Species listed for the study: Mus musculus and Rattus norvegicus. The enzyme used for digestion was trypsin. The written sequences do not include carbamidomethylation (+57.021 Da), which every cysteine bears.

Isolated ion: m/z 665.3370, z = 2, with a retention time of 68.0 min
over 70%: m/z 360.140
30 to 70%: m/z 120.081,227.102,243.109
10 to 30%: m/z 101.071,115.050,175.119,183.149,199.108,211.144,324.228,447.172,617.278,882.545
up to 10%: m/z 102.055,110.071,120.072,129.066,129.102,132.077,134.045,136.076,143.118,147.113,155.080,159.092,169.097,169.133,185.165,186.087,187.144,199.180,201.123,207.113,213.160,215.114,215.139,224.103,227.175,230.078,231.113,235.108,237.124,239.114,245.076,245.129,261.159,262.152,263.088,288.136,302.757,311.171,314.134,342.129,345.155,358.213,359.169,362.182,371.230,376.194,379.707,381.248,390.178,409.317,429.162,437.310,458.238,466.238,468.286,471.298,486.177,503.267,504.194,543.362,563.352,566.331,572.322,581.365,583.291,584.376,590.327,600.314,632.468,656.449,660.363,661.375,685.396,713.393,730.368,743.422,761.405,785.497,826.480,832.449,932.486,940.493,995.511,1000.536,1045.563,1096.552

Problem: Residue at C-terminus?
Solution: D (aspartate).

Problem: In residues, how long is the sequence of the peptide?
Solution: Number of residues: 13.

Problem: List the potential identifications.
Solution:
1) GGQFPILLGSPED (99%)

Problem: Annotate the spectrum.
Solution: 134.05 = y1, 263.09 = y2, 360.14 = y3, 447.17 = y4, 504.19 = y5, 617.28 = y6, 730.37 = y7, 940.49 = y9, 115.05 = b2, 243.11 = b3, 390.18 = b4, 600.31 = b6, 713.39 = b7, 826.48 = b8, 245.08 = y2-H2O, 342.13 = y3-H2O, 429.16 = y4-H2O, 583.29 = b6-NH3, 215.11 = a3, 362.18 = a4, 572.32 = a6, 314.13 = int(SPE), 324.23 = int(PIL), 358.21 = int(FPI), 371.23 = int(LLGS), 437.31 = int(PILL), 471.30 = int(FPIL), 581.37 = int(PILLGS), 101.07 = imm. Q, 102.06 = imm. E, 120.08 = imm. F

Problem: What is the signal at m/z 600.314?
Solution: The ion observed at m/z 600.314 is b6. It represents the first 6 residues (GGQFPI), charge 1+.